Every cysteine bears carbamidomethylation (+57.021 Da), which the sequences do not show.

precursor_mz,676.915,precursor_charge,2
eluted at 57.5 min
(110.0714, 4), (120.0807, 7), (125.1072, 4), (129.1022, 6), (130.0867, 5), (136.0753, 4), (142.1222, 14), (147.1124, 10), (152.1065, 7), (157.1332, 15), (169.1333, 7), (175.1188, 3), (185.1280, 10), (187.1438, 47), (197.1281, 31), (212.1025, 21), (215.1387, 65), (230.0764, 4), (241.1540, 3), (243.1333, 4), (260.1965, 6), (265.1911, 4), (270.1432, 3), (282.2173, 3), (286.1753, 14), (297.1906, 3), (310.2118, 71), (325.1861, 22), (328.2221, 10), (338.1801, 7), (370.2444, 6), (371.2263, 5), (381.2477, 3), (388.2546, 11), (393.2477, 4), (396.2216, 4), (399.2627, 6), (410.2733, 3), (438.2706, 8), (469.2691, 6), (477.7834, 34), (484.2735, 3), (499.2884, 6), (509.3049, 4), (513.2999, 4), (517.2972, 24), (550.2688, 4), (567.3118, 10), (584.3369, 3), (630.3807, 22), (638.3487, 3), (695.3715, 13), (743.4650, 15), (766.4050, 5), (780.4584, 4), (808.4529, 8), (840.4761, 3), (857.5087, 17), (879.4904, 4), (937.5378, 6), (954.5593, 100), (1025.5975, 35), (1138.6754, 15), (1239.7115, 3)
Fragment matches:
- 147.1124: y1 +K
- 260.1965: y2 +L
- 388.2546: y3 +Q
- 517.2972: y4 +E
- 630.3807: y5 +L
- 743.4650: y6 +L
- 857.5087: y7 +N
- 954.5593: y8 +P
- 477.7834: y8^2+
- 1025.5975: y9 +A
- 513.2999: y9^2+
- 1138.6754: y10 +I
- 215.1387: b2 +LT
- 328.2221: b3 +I
- 399.2627: b4 +A
- 129.1022: y1-H2O
- 130.0867: y1-NH3
- 370.2444: y3-H2O
- 371.2263: y3-NH3
- 499.2884: y4-H2O
- 840.4761: y7-NH3
- 937.5378: y8-NH3
- 469.2691: y8-NH3^2+
- 197.1281: b2-H2O
- 310.2118: b3-H2O
- 381.2477: b4-H2O
- 187.1438: a2
- 157.1332: internal IA-CO
- 185.1280: internal IA
- 212.1025: internal PN
- 243.1333: internal LE
- 286.1753: internal TIA
- 325.1861: internal PNL
- 396.2216: internal IAPN
- 438.2706: internal PNLL
- 484.2735: internal LLEQ
- 567.3118: internal PNLLE
- 695.3715: internal PNLLEQ
Possible sequences: {"LTIAPNLLEQLK": "99%"}
Modifications: none | Bonds covered: 10 of 11 | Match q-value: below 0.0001

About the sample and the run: The digestion used trypsin. Acquired on Q Exactive with HCD.